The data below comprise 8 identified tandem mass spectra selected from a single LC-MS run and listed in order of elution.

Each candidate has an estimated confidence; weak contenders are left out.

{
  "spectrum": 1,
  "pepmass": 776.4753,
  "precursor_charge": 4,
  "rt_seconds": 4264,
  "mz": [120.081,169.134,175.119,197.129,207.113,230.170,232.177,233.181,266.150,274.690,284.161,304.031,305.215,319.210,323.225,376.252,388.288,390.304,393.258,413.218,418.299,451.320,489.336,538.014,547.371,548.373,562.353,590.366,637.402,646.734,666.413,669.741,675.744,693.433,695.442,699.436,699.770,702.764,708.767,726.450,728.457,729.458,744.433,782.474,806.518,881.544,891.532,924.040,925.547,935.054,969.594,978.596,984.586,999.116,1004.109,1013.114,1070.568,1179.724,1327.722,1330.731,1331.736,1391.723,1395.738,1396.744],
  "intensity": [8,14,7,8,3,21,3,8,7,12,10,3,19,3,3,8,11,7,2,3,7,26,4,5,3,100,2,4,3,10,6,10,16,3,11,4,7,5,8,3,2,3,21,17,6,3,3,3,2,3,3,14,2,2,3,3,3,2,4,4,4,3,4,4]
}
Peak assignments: 120.081 is imm. F | 169.134 is internal-VP-CO | 197.129 is internal-VP | 266.150 is internal-SVP-H2O | 274.690 is y2++ | 284.161 is internal-SVP | 305.215 is whole tag | 376.252 is b1 | 451.320 is y1 | 489.336 is b2 | 538.014 is b6+++ | 548.373 is y2 | 562.353 is internal-K(+304.21)E | 590.366 is b5++ | 646.734 is b9+++ | 675.744 is b10+++ | 695.442 is y3 | 708.767 is b11+++ | 782.474 is y4 | 806.518 is b6++ | 881.544 is y5 | 969.594 is b9++ | 978.596 is y6 | 1004.109 is b10-H2O++ | 1013.114 is b10++ | 1179.724 is b5
Peptide candidates:
* (+304.21)-ALK(+304.21)EEK(+304.21)PTQSVPVSFPK(+304.21) as its M+1 isotope	confident, 99%
Modified residues: a TMTpro tag on the N-terminus, a TMTpro tag on K3, a TMTpro tag on K6 and a TMTpro tag on K17
Calculated monoisotopic mass: 3100.8642 Da
Explained intensity: 63%
Bond coverage: 12 of 16
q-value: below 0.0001

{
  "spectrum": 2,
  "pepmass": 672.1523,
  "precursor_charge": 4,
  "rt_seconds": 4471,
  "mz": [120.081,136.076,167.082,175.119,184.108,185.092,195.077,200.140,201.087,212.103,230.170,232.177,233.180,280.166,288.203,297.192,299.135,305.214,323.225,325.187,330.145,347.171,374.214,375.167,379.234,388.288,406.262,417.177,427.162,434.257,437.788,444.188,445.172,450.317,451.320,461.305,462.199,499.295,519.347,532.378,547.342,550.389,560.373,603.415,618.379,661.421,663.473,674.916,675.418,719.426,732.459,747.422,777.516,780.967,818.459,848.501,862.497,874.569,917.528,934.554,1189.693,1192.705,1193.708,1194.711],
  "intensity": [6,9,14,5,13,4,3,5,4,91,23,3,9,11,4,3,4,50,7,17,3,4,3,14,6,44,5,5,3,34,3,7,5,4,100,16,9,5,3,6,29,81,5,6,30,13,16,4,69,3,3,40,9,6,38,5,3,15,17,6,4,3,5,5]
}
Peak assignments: 136.076 is imm. Y | 167.082 is internal-SP-H2O | 184.108 is internal-PN-CO | 185.092 is internal-SP | 201.087 is internal-AE | 212.103 is internal-PN | 299.135 is internal-SPN | 305.214 is whole tag | 325.187 is internal-PNI | 375.167 is internal-PNY | 406.262 is a1 | 434.257 is b1 | 437.788 is y5++ | 451.320 is y1 | 462.199 is internal-PNYS | 519.347 is a2 | 532.378 is y2-H2O | 547.342 is b2 | 550.389 is y2 | 603.415 is internal-AVK(+304.21) | 618.379 is b3 | 663.473 is y3 | 675.418 is b7++ | 719.426 is a4 | 732.459 is internal-EAVK(+304.21) | 747.422 is b4 | 777.516 is y4 | 780.967 is b9++ | 818.459 is b5 | 862.497 is b10++ | 874.569 is y5 | 917.528 is b6
Peptide candidates:
* (+304.21)-ELAEAVK(+304.21)PNYSPNIVK(+304.21) as its M+1 isotope	confident, 99%
Modified residues: a TMTpro tag on the N-terminus, a TMTpro tag on K7 and a TMTpro tag on K16
Calculated monoisotopic mass: 2683.5730 Da
Explained intensity: 76%
Bond coverage: 14 of 15
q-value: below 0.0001

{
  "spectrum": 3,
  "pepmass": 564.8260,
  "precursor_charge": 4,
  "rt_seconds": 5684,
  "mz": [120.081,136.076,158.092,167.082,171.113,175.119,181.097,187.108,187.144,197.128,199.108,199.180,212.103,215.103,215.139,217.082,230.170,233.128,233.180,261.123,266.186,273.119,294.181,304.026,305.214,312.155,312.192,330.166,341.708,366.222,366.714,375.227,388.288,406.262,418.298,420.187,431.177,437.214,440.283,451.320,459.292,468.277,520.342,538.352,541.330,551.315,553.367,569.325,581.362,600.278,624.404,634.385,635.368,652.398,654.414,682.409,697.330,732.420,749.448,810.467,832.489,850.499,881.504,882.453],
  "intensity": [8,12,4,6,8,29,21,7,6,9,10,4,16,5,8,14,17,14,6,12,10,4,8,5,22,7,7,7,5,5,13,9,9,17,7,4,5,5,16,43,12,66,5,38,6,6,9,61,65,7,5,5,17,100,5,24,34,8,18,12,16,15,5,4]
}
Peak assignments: 136.076 is imm. Y | 171.113 is internal-PT-CO | 181.097 is internal-PT-H2O | 187.108 is internal-DV-CO | 187.144 is internal-TI-CO | 197.128 is internal-TI-H2O | 199.108 is internal-PT | 212.103 is internal-PN | 215.103 is internal-DV | 215.139 is internal-TI | 217.082 is internal-TD | 294.181 is internal-PTI-H2O | 305.214 is whole tag | 312.155 is internal-VDP | 312.192 is internal-PTI | 330.166 is internal-LTD | 366.222 is y4-H2O++ | 366.714 is y4-NH3++ | 375.227 is y4++ | 431.177 is internal-TDVD | 440.283 is a1 | 451.320 is y1 | 468.277 is b1 | 520.342 is y2-H2O | 538.352 is y2 | 553.367 is a2 | 581.362 is b2 | 624.404 is a3 | 634.385 is b3-H2O | 635.368 is y3-NH3 | 652.398 is b3 | 732.420 is y4-NH3 | 749.448 is b4 | 832.489 is b5-H2O | 850.499 is b5
Peptide candidates:
* (+304.21)-YIAPTILTDVDPNSK(+304.21) as its M+1 isotope	confident, 99%
Modified residues: a TMTpro tag on the N-terminus and a TMTpro tag on K15
Calculated monoisotopic mass: 2254.2706 Da
Explained intensity: 64%
Bond coverage: 8 of 14
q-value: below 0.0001

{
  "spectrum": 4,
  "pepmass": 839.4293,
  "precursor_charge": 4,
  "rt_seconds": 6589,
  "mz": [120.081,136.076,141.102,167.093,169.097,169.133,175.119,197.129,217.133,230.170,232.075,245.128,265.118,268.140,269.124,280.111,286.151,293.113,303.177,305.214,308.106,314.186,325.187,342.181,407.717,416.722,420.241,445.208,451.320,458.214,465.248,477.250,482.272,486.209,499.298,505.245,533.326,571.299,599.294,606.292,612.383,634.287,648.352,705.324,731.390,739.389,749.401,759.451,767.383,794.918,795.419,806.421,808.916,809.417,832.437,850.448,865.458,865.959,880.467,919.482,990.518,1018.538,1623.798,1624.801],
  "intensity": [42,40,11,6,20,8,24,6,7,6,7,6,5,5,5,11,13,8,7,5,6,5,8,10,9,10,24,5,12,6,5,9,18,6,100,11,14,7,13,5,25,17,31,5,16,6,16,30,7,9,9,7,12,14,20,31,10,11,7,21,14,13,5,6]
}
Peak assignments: 120.081 is imm. F | 136.076 is imm. Y | 141.102 is internal-PA-CO | 169.097 is internal-PA | 169.133 is internal-PV-CO | 175.119 is y1 | 197.129 is internal-PV | 217.133 is internal-PF-CO | 232.075 is internal-AC(+57.02) | 245.128 is internal-PF | 265.118 is internal-YE-CO | 280.111 is internal-C(+57.02)F-CO | 286.151 is y2-NH3 | 293.113 is internal-YE | 303.177 is y2 | 305.214 is whole tag | 308.106 is internal-C(+57.02)F | 325.187 is internal-PVQ | 342.181 is internal-PPF | 420.241 is b1 | 482.272 is y4-NH3 | 499.298 is y4 | 505.245 is internal-PPFY | 533.326 is b2 | 612.383 is y5 | 634.287 is internal-PPFYE | 648.352 is b3 | 705.324 is internal-PPFYEA | 731.390 is b4-H2O | 749.401 is b4 | 759.451 is y6 | 808.916 is b13++ | 809.417 is b13++ 13C | 832.437 is b5-H2O | 850.448 is b5 | 865.458 is b14++ | 865.959 is b14++ 13C | 919.482 is y7 | 990.518 is y8 | 1018.538 is b7 | 1623.798 is y13 | 1624.801 is y13 13C
Peptide candidates:
* (+304.21)-DIDTTPAISGFGHLPPFYEAC(+57.02)FIPVQR as its M+2 isotope	confident, 99%
Modified residues: a TMTpro tag on the N-terminus and carbamidomethylation on C21
Calculated monoisotopic mass: 3351.6923 Da
Explained intensity: 82%
Bond coverage: 15 of 26
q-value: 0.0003

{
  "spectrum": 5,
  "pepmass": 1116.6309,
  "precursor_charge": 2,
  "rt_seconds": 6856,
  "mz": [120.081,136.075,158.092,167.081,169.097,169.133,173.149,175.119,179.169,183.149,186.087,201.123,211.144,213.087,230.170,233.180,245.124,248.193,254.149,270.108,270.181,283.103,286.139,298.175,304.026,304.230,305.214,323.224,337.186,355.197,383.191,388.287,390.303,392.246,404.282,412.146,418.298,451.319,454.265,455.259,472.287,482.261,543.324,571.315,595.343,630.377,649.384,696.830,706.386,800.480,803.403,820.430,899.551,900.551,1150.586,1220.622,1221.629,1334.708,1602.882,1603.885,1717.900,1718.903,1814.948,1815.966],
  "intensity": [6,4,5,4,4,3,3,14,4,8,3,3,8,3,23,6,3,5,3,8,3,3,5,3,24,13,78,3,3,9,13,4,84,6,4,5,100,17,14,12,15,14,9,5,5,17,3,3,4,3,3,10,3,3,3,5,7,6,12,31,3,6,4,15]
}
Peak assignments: 136.075 is imm. Y | 158.092 is y1-NH3 | 169.097 is internal-AP | 175.119 is y1 | 183.149 is internal-PL-CO | 201.123 is internal-SL | 211.144 is internal-PL | 213.087 is internal-PN(+0.98) | 245.124 is y2-NH3 | 270.108 is internal-PN(+0.98)G | 270.181 is internal-GLV | 286.139 is internal-N(+0.98)GL | 298.175 is internal-PLS | 305.214 is whole tag | 383.191 is internal-PN(+0.98)GL | 390.303 is a1 | 418.298 is b1 | 455.259 is y4-NH3 | 472.287 is y4 | 482.261 is internal-PN(+0.98)GLV | 543.324 is y5 | 595.343 is internal-PN(+0.98)GLVI | 630.377 is b3 | 706.386 is y6 | 800.480 is b5 | 803.403 is y7-NH3 | 820.430 is y7 | 899.551 is b6 | 900.551 is b6 13C | 1220.622 is y11 | 1221.629 is y11 13C | 1602.882 is y15 | 1717.900 is y16 | 1718.903 is y16 13C | 1814.948 is y17
Peptide candidates:
* (+304.21)-LPN(+0.98)GLVIASLENYAPLSR	confident, 99%
Modified residues: a TMTpro tag on the N-terminus and deamidation on N3
Calculated monoisotopic mass: 2231.2486 Da
Explained intensity: 68%
Bond coverage: 11 of 17
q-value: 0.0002

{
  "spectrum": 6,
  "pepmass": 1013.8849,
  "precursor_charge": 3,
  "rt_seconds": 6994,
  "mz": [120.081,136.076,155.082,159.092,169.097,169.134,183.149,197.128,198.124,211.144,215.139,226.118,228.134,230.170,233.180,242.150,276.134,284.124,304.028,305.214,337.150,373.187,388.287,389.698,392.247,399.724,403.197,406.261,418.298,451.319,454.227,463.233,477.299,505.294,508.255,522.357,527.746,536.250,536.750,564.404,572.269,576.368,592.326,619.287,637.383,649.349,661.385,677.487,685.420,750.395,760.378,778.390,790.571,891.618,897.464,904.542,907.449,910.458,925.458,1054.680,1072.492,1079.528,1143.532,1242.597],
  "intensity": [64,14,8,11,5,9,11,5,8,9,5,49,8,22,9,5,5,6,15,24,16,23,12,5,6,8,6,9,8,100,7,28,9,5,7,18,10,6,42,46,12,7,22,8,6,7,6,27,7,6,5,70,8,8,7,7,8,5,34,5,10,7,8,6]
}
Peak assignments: 120.081 is imm. F | 136.076 is imm. Y | 197.128 is internal-TL-H2O | 198.124 is internal-PQ-CO | 215.139 is internal-TL | 226.118 is internal-PQ | 228.134 is internal-AVG | 242.150 is internal-GAI | 276.134 is internal-QF | 305.214 is whole tag | 373.187 is internal-PQF | 406.261 is b1 | 451.319 is y1 | 477.299 is b2 | 536.250 is internal-PQFY | 564.404 is y2 | 592.326 is b3 | 649.349 is b4 | 677.487 is y3 | 750.395 is a5 | 760.378 is b5-H2O | 778.390 is b5 | 790.571 is y4 | 891.618 is y5 | 897.464 is a6 | 907.449 is b6-H2O | 925.458 is b6 | 1054.680 is y6 | 1072.492 is b7 | 1079.528 is b8-CH4SO | 1143.532 is b8 | 1242.597 is b9
Peptide candidates:
* (+304.21)-TADGEFM(+15.99)AVGAIEPQFYTLLLK(+304.21) as its M+1 isotope	confident, 98%
Modified residues: a TMTpro tag on the N-terminus, oxidation on M7 and a TMTpro tag on K22
Calculated monoisotopic mass: 3037.6331 Da
Explained intensity: 65%
Bond coverage: 15 of 21
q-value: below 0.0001

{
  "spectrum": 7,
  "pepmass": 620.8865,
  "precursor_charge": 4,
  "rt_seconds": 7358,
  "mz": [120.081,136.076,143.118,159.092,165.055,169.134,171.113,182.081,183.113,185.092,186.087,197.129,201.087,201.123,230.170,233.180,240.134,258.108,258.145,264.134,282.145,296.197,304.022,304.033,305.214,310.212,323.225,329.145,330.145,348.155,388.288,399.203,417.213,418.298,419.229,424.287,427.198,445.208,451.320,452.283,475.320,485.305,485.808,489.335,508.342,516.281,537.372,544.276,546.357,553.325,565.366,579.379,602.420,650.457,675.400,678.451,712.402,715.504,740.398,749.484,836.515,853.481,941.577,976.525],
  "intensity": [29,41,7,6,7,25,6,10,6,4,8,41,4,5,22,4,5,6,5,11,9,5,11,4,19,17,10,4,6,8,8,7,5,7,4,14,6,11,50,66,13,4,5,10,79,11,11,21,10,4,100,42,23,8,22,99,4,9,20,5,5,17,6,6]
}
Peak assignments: 120.081 is imm. F | 136.076 is imm. Y | 143.118 is internal-GL-CO | 169.134 is internal-VP-CO | 171.113 is internal-GL | 183.113 is internal-LS-H2O | 185.092 is internal-PS | 197.129 is internal-VP | 201.123 is internal-LS | 240.134 is internal-LSG-H2O | 258.145 is internal-LSG | 264.134 is internal-PPS-H2O | 282.145 is internal-PPS | 296.197 is internal-VPV | 305.214 is whole tag | 310.212 is internal-PVI | 330.145 is internal-PSY-H2O | 348.155 is internal-PSY | 424.287 is a1 | 445.208 is internal-PPSY | 451.320 is y1 | 452.283 is b1 | 508.342 is y2 | 537.372 is a2 | 544.276 is internal-PPSYV | 565.366 is b2 | 579.379 is y3 | 650.457 is a3 | 678.451 is b3 | 749.484 is y5 | 836.515 is y6 | 941.577 is b6-H2O
Peptide candidates:
* (+304.21)-FILPPSYVPVILSGLAGK(+304.21) as its M+1 isotope	fairly confident, 90%
Modified residues: a TMTpro tag on the N-terminus and a TMTpro tag on K18
Calculated monoisotopic mass: 2478.5111 Da
Explained intensity: 72%
Bond coverage: 8 of 17
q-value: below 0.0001

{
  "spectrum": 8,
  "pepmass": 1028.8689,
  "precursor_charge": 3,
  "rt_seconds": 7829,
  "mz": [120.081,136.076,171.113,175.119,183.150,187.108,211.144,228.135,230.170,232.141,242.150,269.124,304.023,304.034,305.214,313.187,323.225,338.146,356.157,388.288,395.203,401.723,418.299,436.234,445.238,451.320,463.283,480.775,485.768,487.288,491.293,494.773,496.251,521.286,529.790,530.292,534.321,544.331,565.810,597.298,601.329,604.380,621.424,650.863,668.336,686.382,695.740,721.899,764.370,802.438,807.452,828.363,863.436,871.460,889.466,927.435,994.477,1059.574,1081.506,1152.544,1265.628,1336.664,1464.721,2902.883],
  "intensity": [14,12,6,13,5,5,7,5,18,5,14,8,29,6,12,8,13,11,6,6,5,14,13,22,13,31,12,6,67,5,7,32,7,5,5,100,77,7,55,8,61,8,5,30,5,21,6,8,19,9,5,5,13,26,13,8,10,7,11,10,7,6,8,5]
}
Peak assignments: 136.076 is imm. Y | 175.119 is y1 | 232.141 is y2 | 242.150 is internal-VAA | 269.124 is internal-PGGG | 305.214 is whole tag | 313.187 is internal-VAAA | 356.157 is internal-PGGGS | 395.203 is y3 | 463.283 is b2 | 496.251 is y4 | 534.321 is b3 | 764.370 is y7-CH4SO | 802.438 is b7 | 828.363 is y7 | 863.436 is y8-CH4SO | 871.460 is b8-H2O | 889.466 is b8 | 927.435 is y8 | 994.477 is y9-CH4SO | 1059.574 is b10 | 1081.506 is y10-CH4SO | 1152.544 is y11-CH4SO | 1265.628 is y12-CH4SO | 1336.664 is y13-CH4SO | 1464.721 is y15-CH4SO
Peptide candidates:
* (+304.21)-SAAPGGGSVAAAVAALGAALASMVGQM(+15.99)TYGR as its M+1 isotope	fairly confident, 90%
Modified residues: a TMTpro tag on the N-terminus and oxidation on M27
Calculated monoisotopic mass: 3082.5864 Da
Explained intensity: 33%
Bond coverage: 11 of 30
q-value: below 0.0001

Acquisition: Species sampled: Rattus norvegicus. Recorded for this sample: strain: Wistar (RjHan:WI), male; material: liver; fraction: 1. Proteins were subjected to digestion with trypsin. Instrument and fragmentation method: Q Exactive HF, HCD.